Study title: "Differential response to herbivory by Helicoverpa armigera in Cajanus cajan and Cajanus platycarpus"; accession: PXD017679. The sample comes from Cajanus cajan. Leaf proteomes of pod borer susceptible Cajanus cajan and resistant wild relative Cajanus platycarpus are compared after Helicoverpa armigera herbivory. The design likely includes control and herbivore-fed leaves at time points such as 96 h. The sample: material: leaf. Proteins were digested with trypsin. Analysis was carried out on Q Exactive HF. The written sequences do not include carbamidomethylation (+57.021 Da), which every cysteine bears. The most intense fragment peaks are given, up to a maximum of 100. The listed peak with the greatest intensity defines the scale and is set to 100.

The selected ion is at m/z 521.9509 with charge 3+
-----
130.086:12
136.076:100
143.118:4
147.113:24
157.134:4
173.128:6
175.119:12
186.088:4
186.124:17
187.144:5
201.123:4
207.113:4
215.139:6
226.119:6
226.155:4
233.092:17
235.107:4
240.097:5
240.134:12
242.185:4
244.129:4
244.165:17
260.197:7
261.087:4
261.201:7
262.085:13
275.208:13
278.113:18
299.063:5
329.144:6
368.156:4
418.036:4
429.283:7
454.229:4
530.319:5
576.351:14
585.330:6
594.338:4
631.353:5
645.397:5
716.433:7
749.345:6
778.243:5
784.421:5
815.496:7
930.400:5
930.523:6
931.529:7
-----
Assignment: YNVEKDVAEQIKK - confident
PTMs: none
Elemental formula: C69H114N18O23
Bond coverage: 8 of 12
Neutral mass: 1562.831 Da
Order not fixed by the main ion series: Y1-N2, E4-K5, E9-I11
Annotated peaks: 147.113 -> y1 +K, 275.208 -> y2 +K, 645.397 -> y5 +EQI, 716.433 -> y6 +A, 815.496 -> y7 +V, 930.523 -> y8 +D, 594.338 -> y10++ +EK, 278.113 -> b2 +YN, 749.345 -> b6, 130.086 -> y1-NH3, 585.330 -> y10-H2O++, 261.087 -> b2-NH3, 242.185 -> IK internal, 244.129 -> KD internal, 329.144 -> AEQ internal, 136.076 -> Y immonium, 931.529 -> y8 isotope